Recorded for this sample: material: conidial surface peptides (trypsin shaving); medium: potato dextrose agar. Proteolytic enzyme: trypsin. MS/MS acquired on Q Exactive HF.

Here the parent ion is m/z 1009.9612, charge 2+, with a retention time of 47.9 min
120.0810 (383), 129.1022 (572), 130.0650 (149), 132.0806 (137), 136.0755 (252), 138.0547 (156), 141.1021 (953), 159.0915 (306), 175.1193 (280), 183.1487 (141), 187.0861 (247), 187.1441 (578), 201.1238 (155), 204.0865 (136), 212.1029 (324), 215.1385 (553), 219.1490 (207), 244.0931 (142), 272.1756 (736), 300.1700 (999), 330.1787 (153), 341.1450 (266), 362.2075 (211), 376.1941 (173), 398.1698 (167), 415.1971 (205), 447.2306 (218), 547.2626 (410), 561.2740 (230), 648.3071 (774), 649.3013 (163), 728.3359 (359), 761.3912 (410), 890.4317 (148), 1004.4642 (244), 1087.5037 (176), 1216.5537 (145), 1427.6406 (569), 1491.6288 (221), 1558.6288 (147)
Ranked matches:
1) IWLDPNEM[Oxidation]NEISNANSR (firm)
Mods: oxidation on M8; Backbone bonds with an ion: 9 of 16; Measured neutral mass: 2017.908 Da; Order taken from the database: I1-W2, L3-M8, N15-S16
Ion assignments:
120.0810 383 n/a
129.1022 572 n/a
130.0650 149 n/a
132.0806 137 n/a
136.0755 252 n/a
138.0547 156 n/a
141.1021 953 n/a
159.0915 306 imm W
175.1193 280 y1
183.1487 141 n/a
187.0861 247 n/a
187.1441 578 n/a
201.1238 155 n/a
204.0865 136 n/a
212.1029 324 n/a
215.1385 553 n/a
219.1490 207 n/a
244.0931 142 n/a
272.1756 736 a2
300.1700 999 b2
330.1787 153 n/a
341.1450 266 internal PNE
362.2075 211 n/a
376.1941 173 y3
398.1698 167 n/a
415.1971 205 internal WLD
447.2306 218 y4
547.2626 410 n/a
561.2740 230 y5
648.3071 774 y6
649.3013 163 n/a
728.3359 359 n/a
761.3912 410 y7
890.4317 148 y8
1004.4642 244 y9
1087.5037 176 n/a
1216.5537 145 y11-CH4SO
1427.6406 569 n/a
1491.6288 221 n/a
1558.6288 147 n/a